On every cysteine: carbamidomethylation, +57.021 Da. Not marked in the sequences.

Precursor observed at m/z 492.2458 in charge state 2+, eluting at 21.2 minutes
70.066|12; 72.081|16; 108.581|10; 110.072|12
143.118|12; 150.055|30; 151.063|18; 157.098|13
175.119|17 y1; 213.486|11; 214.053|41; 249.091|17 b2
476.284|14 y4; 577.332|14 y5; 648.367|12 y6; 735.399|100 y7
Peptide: TM(ox)SATSLTR
Estimated confidence: high
Other candidates: nothing close
Modifications: oxidation on M2
Elemental formula: C38H70N12O16S
Precursor error: +1.7 ppm
Matched intensity: 50%
Observed mass: 982.477 Da
Residues the ladder does not order: T1-M2, S6-T8

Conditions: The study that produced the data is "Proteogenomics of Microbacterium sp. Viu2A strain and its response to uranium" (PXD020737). The sample derives from Microbacterium sp. Recorded for this sample: strain: Viu2A. Protease: trypsin. These spectra were measured on Q Exactive HF.